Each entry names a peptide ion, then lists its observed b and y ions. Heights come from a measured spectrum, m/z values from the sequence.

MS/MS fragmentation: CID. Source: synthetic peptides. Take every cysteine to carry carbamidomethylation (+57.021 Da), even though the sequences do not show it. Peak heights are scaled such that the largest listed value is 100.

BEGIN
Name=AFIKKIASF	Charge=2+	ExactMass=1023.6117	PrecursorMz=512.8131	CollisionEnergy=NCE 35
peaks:
1. m=166.086 h=16 "y1"
2. m=219.113 h=43 "b2"
3. m=253.118 h=34 "y2"
4. m=283.171 h=1 "y5^2+"
5. m=324.155 h=5 "y3"
6. m=332.197 h=8 "b3"
7. m=347.218 h=4 "y6^2+"
8. m=351.239 h=1 "b6^2+"
9. m=386.758 h=2 "b7^2+"
10. m=403.760 h=100 "y7^2+"
11. m=430.274 h=16 "b8^2+"
12. m=437.239 h=2 "y4"
13. m=460.292 h=3 "b4"
14. m=477.295 h=42 "y8^2+"
15. m=565.334 h=40 "y5"
16. m=588.387 h=7 "b5"
17. m=693.429 h=75 "y6"
18. m=701.471 h=18 "b6"
19. m=772.508 h=31 "b7"
20. m=806.513 h=53 "y7"
21. m=859.540 h=11 "b8"
22. m=953.582 h=1 "y8"
END

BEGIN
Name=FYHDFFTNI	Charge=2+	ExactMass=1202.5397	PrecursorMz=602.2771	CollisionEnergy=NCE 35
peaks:
1. m=246.145 h=13 "y2"
2. m=282.116 h=1 "b4^2+"
3. m=311.139 h=1 "b2"
4. m=347.193 h=14 "y3"
5. m=429.184 h=1 "b6^2+"
6. m=447.211 h=4 "y7^2+"
7. m=448.198 h=4 "b3"
8. m=479.708 h=1 "b7^2+"
9. m=494.261 h=11 "y4"
10. m=528.743 h=12 "y8^2+"
11. m=536.730 h=100 "b8^2+"
12. m=563.225 h=9 "b4"
13. m=641.329 h=2 "y5"
14. m=710.293 h=11 "b5"
15. m=756.356 h=1 "y6"
16. m=857.362 h=26 "b6"
17. m=893.415 h=2 "y7"
18. m=958.409 h=35 "b7"
19. m=1056.479 h=2 "y8"
20. m=1072.452 h=21 "b8"
END

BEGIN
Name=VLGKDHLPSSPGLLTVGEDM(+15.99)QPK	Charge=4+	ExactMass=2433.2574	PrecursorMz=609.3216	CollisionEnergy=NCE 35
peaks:
1. m=213.160 h=1 "b2"
2. m=217.459 h=1 "b6^3+"
3. m=244.166 h=6 "y2"
4. m=255.154 h=1 "b7^3+"
5. m=257.155 h=1 "b5^2+"
6. m=260.133 h=1 "y4^2+"
7. m=270.181 h=1 "b3"
8. m=287.504 h=1 "b8^3+"
9. m=325.685 h=1 "b6^2+"
10. m=345.526 h=1 "b10^3+"
11. m=372.224 h=3 "y3"
12. m=382.168 h=9 "y6^2+"
13. m=382.227 h=9 "b7^2+"
14. m=398.276 h=1 "b4"
15. m=410.679 h=15 "y7^2+"
16. m=430.753 h=1 "b8^2+"
17. m=434.579 h=2 "b13^3+"
18. m=460.213 h=20 "y8^2+"
19. m=472.273 h=7 "b14^3+"
20. m=474.269 h=2 "b9^2+"
21. m=505.956 h=45 "b15^3+"
22. m=510.737 h=17 "y9^2+"
23. m=513.303 h=2 "b5"
24. m=517.785 h=3 "b10^2+"
25. m=519.260 h=9 "y4"
26. m=538.979 h=8 "b16^3+"
27. m=557.986 h=37 "b17^3+"
28. m=566.311 h=8 "b11^2+"
29. m=567.279 h=4 "y10^2+"
30. m=594.822 h=7 "b12^2+"
31. m=634.286 h=20 "y5"
32. m=639.342 h=4 "b19^3+"
33. m=641.328 h=1 "y18^3+"
34. m=650.362 h=3 "b6"
35. m=651.364 h=23 "b13^2+"
36. m=652.332 h=6 "y12^2+"
37. m=679.670 h=1 "y19^3+"
38. m=688.354 h=10 "b20^3+"
39. m=700.858 h=3 "y13^2+"
40. m=707.906 h=43 "b14^2+"
41. m=722.368 h=2 "y20^3+"
42. m=741.376 h=5 "y21^3+"
43. m=744.374 h=4 "y14^2+"
44. m=758.430 h=65 "b15^2+"
45. m=763.329 h=31 "y6"
46. m=763.391 h=31 "b22^3+"
47. m=763.446 h=31 "b7"
48. m=787.890 h=4 "y15^2+"
49. m=807.964 h=31 "b16^2+"
50. m=820.351 h=100 "y7"
51. m=836.417 h=13 "y16^2+"
52. m=836.475 h=13 "b17^2+"
53. m=860.499 h=1 "b8"
54. m=900.996 h=1 "b18^2+"
55. m=919.419 h=10 "y8"
56. m=947.531 h=1 "b9"
57. m=958.510 h=3 "b19^2+"
58. m=961.488 h=1 "y18^2+"
59. m=1019.002 h=1 "y19^2+"
60. m=1020.467 h=3 "y9"
61. m=1032.027 h=1 "b20^2+"
62. m=1034.563 h=1 "b10"
63. m=1111.560 h=1 "y21^2+"
64. m=1144.583 h=1 "b22^2+"
65. m=1303.656 h=1 "y12"
66. m=1414.805 h=1 "b14"
END

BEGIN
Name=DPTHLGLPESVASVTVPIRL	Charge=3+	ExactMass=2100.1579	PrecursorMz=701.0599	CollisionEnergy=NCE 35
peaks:
1. m=201.147 h=1 "y3^2+"
2. m=213.087 h=1 "b2"
3. m=226.100 h=1 "b4^2+"
4. m=249.674 h=1 "y4^2+"
5. m=288.203 h=3 "y2"
6. m=299.208 h=1 "y5^2+"
7. m=311.153 h=1 "b6^2+"
8. m=314.135 h=1 "b3"
9. m=399.266 h=1 "y7^2+"
10. m=401.287 h=1 "y3"
11. m=416.222 h=1 "b8^2+"
12. m=442.782 h=1 "y8^2+"
13. m=451.194 h=1 "b4"
14. m=478.300 h=1 "y9^2+"
15. m=480.743 h=1 "b9^2+"
16. m=498.340 h=100 "y4"
17. m=524.259 h=2 "b10^2+"
18. m=527.835 h=1 "y10^2+"
19. m=571.351 h=1 "y11^2+"
20. m=573.793 h=16 "b11^2+"
21. m=597.408 h=38 "y5"
22. m=609.312 h=35 "b12^2+"
23. m=621.299 h=1 "b6"
24. m=635.872 h=2 "y12^2+"
25. m=652.828 h=25 "b13^2+"
26. m=684.398 h=17 "y13^2+"
27. m=698.456 h=1 "y6"
28. m=734.383 h=11 "b7"
29. m=740.940 h=1 "y14^2+"
30. m=752.886 h=61 "b15^2+"
31. m=769.451 h=1 "y15^2+"
32. m=797.524 h=10 "y7"
33. m=802.420 h=33 "b16^2+"
34. m=831.436 h=1 "b8"
35. m=850.946 h=1 "b17^2+"
36. m=884.556 h=17 "y8"
37. m=894.523 h=1 "y17^2+"
38. m=907.488 h=7 "b18^2+"
39. m=945.046 h=2 "y18^2+"
40. m=955.594 h=8 "y9"
41. m=960.479 h=2 "b9"
42. m=985.539 h=5 "b19^2+"
43. m=993.573 h=1 "y19^2+"
44. m=1047.510 h=1 "b10"
45. m=1054.662 h=1 "y10"
46. m=1141.694 h=1 "y11"
47. m=1146.579 h=3 "b11"
48. m=1217.616 h=2 "b12"
49. m=1270.737 h=1 "y12"
50. m=1304.648 h=1 "b13"
51. m=1403.717 h=1 "b14"
52. m=1603.833 h=1 "b16"
END

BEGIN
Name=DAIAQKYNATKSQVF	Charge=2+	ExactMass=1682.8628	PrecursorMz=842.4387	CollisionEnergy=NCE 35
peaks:
1. m=265.155 h=5 "y2"
2. m=300.155 h=34 "b3"
3. m=371.193 h=28 "b4"
4. m=393.213 h=4 "y3"
5. m=395.708 h=1 "b7^2+"
6. m=480.245 h=11 "y4"
7. m=488.248 h=1 "b9^2+"
8. m=499.251 h=25 "b5"
9. m=529.269 h=2 "y9^2+"
10. m=538.772 h=1 "b10^2+"
11. m=593.317 h=13 "y10^2+"
12. m=602.820 h=5 "b11^2+"
13. m=608.340 h=47 "y5"
14. m=627.346 h=15 "b6"
15. m=646.336 h=12 "b12^2+"
16. m=657.346 h=14 "y11^2+"
17. m=692.865 h=44 "y12^2+"
18. m=709.388 h=50 "y6"
19. m=710.365 h=62 "b13^2+"
20. m=749.407 h=28 "y13^2+"
21. m=759.899 h=91 "b14^2+"
22. m=780.425 h=31 "y7"
23. m=784.925 h=100 "y14^2+"
24. m=790.409 h=65 "b7"
25. m=894.468 h=41 "y8"
26. m=904.452 h=49 "b8"
27. m=975.489 h=64 "b9"
28. m=1057.531 h=88 "y9"
29. m=1076.537 h=62 "b10"
30. m=1185.626 h=57 "y10"
31. m=1204.632 h=96 "b11"
32. m=1291.664 h=16 "b12"
33. m=1313.685 h=18 "y11"
34. m=1384.722 h=21 "y12"
35. m=1419.723 h=6 "b13"
36. m=1497.806 h=1 "y13"
37. m=1518.791 h=1 "b14"
END

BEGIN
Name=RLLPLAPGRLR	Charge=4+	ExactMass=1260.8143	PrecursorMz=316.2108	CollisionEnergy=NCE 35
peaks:
1. m=167.780 h=1 "y4^3+"
2. m=175.119 h=1 "y1"
3. m=192.142 h=4 "b3^2+"
4. m=200.131 h=3 "y5^3+"
5. m=222.656 h=1 "y3^2+"
6. m=223.810 h=2 "y6^3+"
7. m=240.668 h=17 "b4^2+"
8. m=251.166 h=1 "y4^2+"
9. m=270.192 h=20 "b2"
10. m=288.203 h=1 "y2"
11. m=293.856 h=100 "y8^3+"
12. m=297.210 h=7 "b5^2+"
13. m=299.693 h=39 "y5^2+"
14. m=325.547 h=1 "b9^3+"
15. m=331.550 h=2 "y9^3+"
16. m=332.729 h=13 "b6^2+"
17. m=335.211 h=67 "y6^2+"
18. m=363.241 h=1 "b10^3+"
19. m=369.245 h=1 "y10^3+"
20. m=383.277 h=51 "b3"
21. m=391.753 h=28 "y7^2+"
22. m=440.280 h=56 "y8^2+"
23. m=444.304 h=1 "y3"
24. m=480.329 h=2 "b4"
25. m=501.326 h=1 "y4"
26. m=544.359 h=1 "b10^2+"
27. m=553.364 h=1 "y10^2+"
28. m=593.413 h=7 "b5"
29. m=598.378 h=1 "y5"
30. m=664.450 h=1 "b6"
31. m=782.500 h=1 "y7"
END

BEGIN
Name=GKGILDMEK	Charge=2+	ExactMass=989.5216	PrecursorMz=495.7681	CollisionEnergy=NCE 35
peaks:
1. m=147.113 h=1 "y1"
2. m=186.124 h=18 "b2"
3. m=235.160 h=1 "b5^2+"
4. m=243.145 h=1 "b3"
5. m=276.155 h=2 "y2"
6. m=292.674 h=1 "b6^2+"
7. m=318.157 h=1 "y5^2+"
8. m=356.229 h=7 "b4"
9. m=358.194 h=1 "b7^2+"
10. m=403.210 h=1 "y7^2+"
11. m=407.196 h=23 "y3"
12. m=422.715 h=1 "b8^2+"
13. m=467.257 h=4 "y8^2+"
14. m=469.313 h=14 "b5"
15. m=522.223 h=11 "y4"
16. m=584.340 h=17 "b6"
17. m=635.307 h=33 "y5"
18. m=715.381 h=2 "b7"
19. m=748.391 h=11 "y6"
20. m=805.412 h=100 "y7"
21. m=844.423 h=9 "b8"
END

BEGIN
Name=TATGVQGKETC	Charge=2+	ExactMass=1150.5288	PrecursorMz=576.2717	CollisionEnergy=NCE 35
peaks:
1. m=173.092 h=2 "b2"
2. m=179.048 h=18 "y1"
3. m=274.140 h=4 "b3"
4. m=280.096 h=17 "y2"
5. m=297.631 h=1 "y5^2+"
6. m=331.161 h=3 "b4"
7. m=361.661 h=1 "y6^2+"
8. m=409.139 h=3 "y3"
9. m=411.195 h=3 "y7^2+"
10. m=430.230 h=23 "b5"
11. m=436.727 h=1 "b9^2+"
12. m=439.705 h=1 "y8^2+"
13. m=487.251 h=4 "b10^2+"
14. m=490.229 h=100 "y9^2+"
15. m=525.748 h=2 "y10^2+"
16. m=537.234 h=8 "y4"
17. m=558.288 h=46 "b6"
18. m=594.255 h=59 "y5"
19. m=615.310 h=2 "b7"
20. m=722.314 h=57 "y6"
21. m=743.405 h=6 "b8"
22. m=821.382 h=9 "y7"
23. m=872.447 h=25 "b9"
24. m=878.404 h=21 "y8"
25. m=973.495 h=56 "b10"
26. m=979.451 h=16 "y9"
27. m=1050.488 h=1 "y10"
END

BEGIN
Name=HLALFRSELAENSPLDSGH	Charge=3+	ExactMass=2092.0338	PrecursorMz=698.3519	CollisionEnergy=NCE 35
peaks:
1. m=208.082 h=1 "y4^2+"
2. m=213.098 h=1 "y2"
3. m=218.139 h=1 "b4^2+"
4. m=251.150 h=12 "b2"
5. m=300.130 h=7 "y3"
6. m=313.151 h=1 "y6^2+"
7. m=322.187 h=2 "b3"
8. m=413.240 h=2 "b7^2+"
9. m=415.157 h=3 "y4"
10. m=435.271 h=2 "b4"
11. m=477.761 h=4 "b8^2+"
12. m=528.241 h=2 "y5"
13. m=534.303 h=5 "b9^2+"
14. m=569.822 h=6 "b10^2+"
15. m=570.270 h=6 "y11^2+"
16. m=582.340 h=3 "b5"
17. m=625.294 h=16 "y6"
18. m=634.343 h=12 "b11^2+"
19. m=634.791 h=12 "y12^2+"
20. m=678.307 h=2 "y13^2+"
21. m=691.365 h=2 "b12^2+"
22. m=712.326 h=7 "y7"
23. m=734.881 h=13 "b13^2+"
24. m=738.441 h=1 "b6"
25. m=756.358 h=2 "y14^2+"
26. m=783.407 h=2 "b14^2+"
27. m=825.473 h=1 "b7"
28. m=826.369 h=7 "y8"
29. m=829.892 h=5 "y15^2+"
30. m=839.949 h=3 "b15^2+"
31. m=886.434 h=14 "y16^2+"
32. m=897.463 h=18 "b16^2+"
33. m=921.953 h=100 "y17^2+"
34. m=940.979 h=2 "b17^2+"
35. m=954.516 h=3 "b8"
36. m=955.412 h=5 "y9"
37. m=969.489 h=17 "b18^2+"
38. m=978.495 h=29 "y18^2+"
39. m=1026.449 h=3 "y10"
40. m=1067.600 h=3 "b9"
41. m=1138.637 h=3 "b10"
42. m=1139.533 h=3 "y11"
43. m=1267.679 h=1 "b11"
44. m=1268.575 h=1 "y12"
45. m=1355.607 h=1 "y13"
46. m=1381.722 h=1 "b12"
47. m=1468.754 h=1 "b13"
48. m=1658.777 h=1 "y15"
49. m=1678.891 h=1 "b15"
END

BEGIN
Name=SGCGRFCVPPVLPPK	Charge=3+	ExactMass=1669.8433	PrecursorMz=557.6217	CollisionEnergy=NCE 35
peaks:
1. m=171.113 h=1 "y3^2+"
2. m=244.166 h=4 "y2"
3. m=277.189 h=3 "y5^2+"
4. m=305.091 h=3 "b3"
5. m=333.145 h=2 "b6^2+"
6. m=341.218 h=11 "y3"
7. m=362.113 h=1 "b4"
8. m=374.242 h=100 "y7^2+"
9. m=413.160 h=13 "b7^2+"
10. m=454.302 h=10 "y4"
11. m=462.694 h=62 "b8^2+"
12. m=503.791 h=3 "y9^2+"
13. m=511.221 h=28 "b9^2+"
14. m=518.214 h=6 "b5"
15. m=553.371 h=1 "y5"
16. m=559.747 h=1 "b10^2+"
17. m=577.326 h=4 "y10^2+"
18. m=609.281 h=4 "b11^2+"
19. m=650.424 h=25 "y6"
20. m=655.376 h=4 "y11^2+"
21. m=665.282 h=3 "b6"
22. m=683.887 h=25 "y12^2+"
23. m=714.350 h=8 "b13^2+"
24. m=747.476 h=90 "y7"
25. m=762.876 h=4 "b14^2+"
26. m=763.902 h=10 "y13^2+"
27. m=792.413 h=4 "y14^2+"
28. m=825.313 h=7 "b7"
29. m=846.545 h=6 "y8"
30. m=924.381 h=47 "b8"
31. m=1006.575 h=1 "y9"
32. m=1021.434 h=1 "b9"
33. m=1153.644 h=1 "y10"
34. m=1524.745 h=1 "b14"
END

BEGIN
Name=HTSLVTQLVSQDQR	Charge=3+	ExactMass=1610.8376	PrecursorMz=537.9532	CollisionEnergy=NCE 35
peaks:
1. m=175.119 h=2 "y1"
2. m=220.119 h=1 "b4^2+"
3. m=239.114 h=1 "b2"
4. m=273.635 h=1 "y4^2+"
5. m=303.178 h=7 "y2"
6. m=317.151 h=6 "y5^2+"
7. m=320.177 h=2 "b6^2+"
8. m=326.146 h=1 "b3"
9. m=366.685 h=9 "y6^2+"
10. m=384.206 h=7 "b7^2+"
11. m=418.204 h=11 "y3"
12. m=423.227 h=5 "y7^2+"
13. m=439.230 h=2 "b4"
14. m=440.748 h=61 "b8^2+"
15. m=487.257 h=3 "y8^2+"
16. m=490.282 h=100 "b9^2+"
17. m=533.798 h=1 "b10^2+"
18. m=538.298 h=1 "b5"
19. m=546.263 h=11 "y4"
20. m=587.315 h=1 "y10^2+"
21. m=597.828 h=4 "b11^2+"
22. m=633.295 h=69 "y5"
23. m=639.346 h=3 "b6"
24. m=655.341 h=6 "b12^2+"
25. m=687.373 h=1 "y12^2+"
26. m=719.370 h=8 "b13^2+"
27. m=732.363 h=27 "y6"
28. m=737.897 h=1 "y13^2+"
29. m=767.405 h=18 "b7"
30. m=845.448 h=5 "y7"
31. m=880.489 h=18 "b8"
32. m=973.506 h=1 "y8"
33. m=979.557 h=6 "b9"
34. m=1066.589 h=1 "b10"
35. m=1074.554 h=1 "y9"
END